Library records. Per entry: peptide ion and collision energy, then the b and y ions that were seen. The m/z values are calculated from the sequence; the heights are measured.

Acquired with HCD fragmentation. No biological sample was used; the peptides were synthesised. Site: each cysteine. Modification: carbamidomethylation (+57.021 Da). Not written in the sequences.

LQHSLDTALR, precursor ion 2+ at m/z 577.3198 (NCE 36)
- 175.119/66 y1
- 242.150/17 b2
- 456.749/56 y8^2
- 460.288/56 y4
- 575.315/23 y5
- 688.399/46 y6
- 775.431/100 y7
- 912.490/77 y8

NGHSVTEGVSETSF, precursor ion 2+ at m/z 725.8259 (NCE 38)
- 166.086/84 y1
- 253.118/75 y2
- 309.131/42 b3
- 354.166/14 y3
- 391.675/14 b8^2
- 396.163/40 b4
- 495.231/32 b5
- 596.279/20 b6
- 782.343/100 b8
- 881.411/42 b9
- 968.443/13 b10

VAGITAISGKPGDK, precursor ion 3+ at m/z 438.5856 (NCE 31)
- 147.113/19 y1
- 171.113/53 b2
- 228.134/15 b3
- 262.140/2 y2
- 319.161/3 y3
- 341.218/3 b4
- 344.685/7 y7^2
- 401.227/21 y8^2
- 416.214/69 y4
- 436.745/12 y9^2
- 487.269/47 y10^2
- 513.303/3 b6
- 543.811/5 y11^2
- 544.309/10 y5
- 572.322/21 y12^2
- 601.330/29 y6
- 607.841/26 y13^2
- 688.362/100 y7
- 801.446/50 y8
- 872.484/31 y9
- 973.531/25 y10

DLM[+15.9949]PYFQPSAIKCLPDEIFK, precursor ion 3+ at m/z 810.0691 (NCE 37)
- 147.113/38 y1
- 229.118/97 b2
- 294.181/78 y2
- 376.154/65 b3
- 407.265/22 y3
- 575.302/10 y9^2
- 631.844/3 y10^2
- 651.335/4 y5
- 748.388/100 y6
- 759.405/31 y13^2
- 861.472/26 y7
- 896.969/9 y15^2
- 978.500/4 y16^2
- 1021.502/49 y8
- 1027.027/12 y17^2
- 1149.597/43 y9
- 1262.681/14 y10
- 1333.718/4 y11
- 1420.750/10 y12
- 1517.803/70 y13

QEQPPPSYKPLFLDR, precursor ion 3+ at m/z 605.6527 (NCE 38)
- 175.119/40 y1
- 258.108/16 b2
- 290.146/3 y2
- 380.721/6 y6^2
- 386.167/7 b3
- 403.230/5 y3
- 444.769/2 y7^2
- 483.220/2 b4
- 526.300/3 y8^2
- 550.298/20 y4
- 569.816/5 y9^2
- 618.343/32 y10^2
- 663.382/15 y5
- 666.869/62 y11^2
- 715.396/9 y12^2
- 760.435/100 y6
- 888.530/12 y7
- 1051.594/8 y8
- 1138.625/12 y9
- 1235.678/27 y10
- 1332.731/11 y11

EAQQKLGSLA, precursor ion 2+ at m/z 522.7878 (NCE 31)
- 201.087/28 b2
- 203.139/74 y2
- 329.146/17 b3
- 422.748/11 y8^2
- 457.204/13 b4
- 460.277/17 y5
- 588.372/100 y6
- 716.430/60 y7
- 842.437/36 b8
- 844.489/21 y8
- 955.521/7 b9

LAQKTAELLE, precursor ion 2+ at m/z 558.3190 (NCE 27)
- 148.060/53 y1
- 185.128/13 b2
- 261.145/44 y2
- 313.187/5 b3
- 371.708/5 b7^2
- 374.229/3 y3
- 428.250/24 b8^2
- 441.282/2 b4
- 466.258/3 y8^2
- 484.792/5 b9^2
- 501.777/1 y9^2
- 503.271/1 y4
- 542.330/2 b5
- 574.308/1 y5
- 613.367/4 b6
- 675.356/1 y6
- 742.409/29 b7
- 803.451/7 y7
- 855.493/100 b8
- 931.509/9 y8
- 968.578/21 b9
- 1002.547/5 y9

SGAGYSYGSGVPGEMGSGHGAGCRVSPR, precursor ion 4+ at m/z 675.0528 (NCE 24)
- 145.061/4 b2
- 175.119/2 y1
- 216.098/4 b3
- 272.172/1 y2
- 273.119/6 b4
- 433.211/2 y13^3
- 436.183/10 b5
- 476.891/3 y14^3
- 480.246/2 y9^2
- 523.215/5 b6
- 548.775/2 y10^2
- 571.263/100 y17^3
- 577.286/3 y11^2
- 604.286/6 y18^3
- 620.802/3 y12^2
- 623.293/7 y19^3
- 649.313/18 y13^2
- 652.304/6 y20^3
- 671.311/29 y21^3
- 686.278/3 b7
- 714.833/13 y14^2
- 725.665/9 y22^3
- 754.676/11 y23^3
- 779.354/5 y15^2
- 807.865/7 y16^2
- 809.031/2 y24^3
- 828.038/4 y25^3
- 856.391/99 y17^2
- 887.353/4 b10
- 905.925/3 y18^2
- 934.436/4 y19^2
- 986.421/5 b11
- 1006.463/9 y21^2

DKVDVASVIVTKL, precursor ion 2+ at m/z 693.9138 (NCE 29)
- 132.102/4 y1
- 244.129/100 b2
- 260.197/70 y2
- 343.198/87 b3
- 361.245/69 y3
- 407.719/2 b8^2
- 458.225/51 b4
- 460.313/44 y4
- 464.261/11 b9^2
- 513.795/3 b10^2
- 557.293/45 b5
- 564.319/6 b11^2
- 573.397/30 y5
- 628.330/28 b6
- 636.400/30 y12^2
- 672.465/10 y6
- 715.362/13 b7
- 759.497/33 y7
- 814.430/37 b8
- 830.535/71 y8
- 927.515/40 b9
- 929.603/30 y9
- 1026.583/44 b10
- 1044.630/100 y10
- 1127.631/23 b11
- 1143.698/68 y11

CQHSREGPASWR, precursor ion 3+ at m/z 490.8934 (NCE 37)
- 175.119/65 y1
- 289.096/15 b2
- 308.664/9 y5^2
- 361.198/7 y2
- 448.230/16 y3
- 479.746/12 y8^2
- 519.267/26 y4
- 523.262/81 y9^2
- 591.792/100 y10^2
- 616.320/19 y5
- 655.821/16 y11^2
- 673.342/26 y6
- 802.384/15 y7

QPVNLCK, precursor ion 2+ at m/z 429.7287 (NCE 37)
- 147.113/33 y1
- 226.119/3 b2
- 307.143/100 y2
- 325.187/1 b3
- 365.699/2 y6^2
- 420.228/26 y3
- 439.230/1 b4
- 534.270/38 y4
- 552.314/2 b5
- 633.339/17 y5
- 712.345/5 b6
- 730.392/2 y6

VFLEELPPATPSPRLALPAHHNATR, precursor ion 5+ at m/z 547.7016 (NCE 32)
- 175.119/7 y1
- 247.144/14 b2
- 276.167/1 y2
- 299.656/16 y5^2
- 347.204/2 y3
- 360.228/5 b3
- 368.186/12 y6^2
- 403.704/1 y7^2
- 452.231/15 y8^2
- 461.247/13 y4
- 489.271/7 b4
- 508.773/1 y9^2
- 544.291/2 y10^2
- 546.638/26 y15^3
- 580.320/18 y16^3
- 598.306/23 y5
- 600.833/1 y11^2
- 603.999/16 y17^3
- 618.313/21 b5
- 636.350/100 y18^3
- 668.701/59 y19^3
- 727.410/3 y13^2
- 731.397/14 b6
- 735.365/4 y6
- 767.917/1 b14^2
- 770.926/2 y14^2
- 792.424/1 y22^3
- 806.402/3 y7
- 819.453/34 y15^2
- 820.445/15 b23^3
- 828.450/2 b7
- 869.977/13 y16^2
- 905.495/13 y17^2
- 954.022/9 y18^2
- 1002.548/2 y19^2